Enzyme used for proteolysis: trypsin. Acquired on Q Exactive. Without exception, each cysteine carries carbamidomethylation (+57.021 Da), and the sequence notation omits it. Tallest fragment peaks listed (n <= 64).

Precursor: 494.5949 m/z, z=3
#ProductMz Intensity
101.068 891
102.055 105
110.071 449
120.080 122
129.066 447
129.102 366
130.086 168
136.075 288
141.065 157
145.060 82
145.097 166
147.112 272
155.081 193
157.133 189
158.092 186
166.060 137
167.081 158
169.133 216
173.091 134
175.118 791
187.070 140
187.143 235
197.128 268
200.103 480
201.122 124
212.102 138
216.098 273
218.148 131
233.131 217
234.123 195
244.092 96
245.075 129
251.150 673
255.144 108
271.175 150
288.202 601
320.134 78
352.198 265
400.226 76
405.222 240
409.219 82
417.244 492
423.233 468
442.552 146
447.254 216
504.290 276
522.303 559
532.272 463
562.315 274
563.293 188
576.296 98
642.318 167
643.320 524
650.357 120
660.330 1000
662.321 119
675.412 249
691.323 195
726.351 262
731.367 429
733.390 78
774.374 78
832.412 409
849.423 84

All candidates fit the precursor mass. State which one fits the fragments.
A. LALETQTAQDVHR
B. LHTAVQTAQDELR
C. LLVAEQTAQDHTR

B
Count the b and y ions that match: 1 for A, 12 for B and 1 for C.

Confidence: almost certain
Ions assigned: 175.118 [y1], 288.202 [y2], 417.244 [y3], 532.272 [y4], 660.330 [y5], 731.367 [y6], 832.412 [y7], 251.150 [b2], 352.198 [b3], 423.233 [b4], 522.303 [b5], 650.357 [b6], 158.092 [y1-NH3], 271.175 [y2-NH3], 642.318 [y5-H2O], 405.222 [b4-H2O], 504.290 [b5-H2O], 733.390 [b7-H2O], 145.097 [int TA-CO], 155.081 [int TA-H2O], 173.091 [int TA], 200.103 [int AQ], 216.098 [int QD-CO], 244.092 [int QD], 245.075 [int DE], 409.219 [int HTAV], 102.055 [imm. E], 110.071 [imm. H]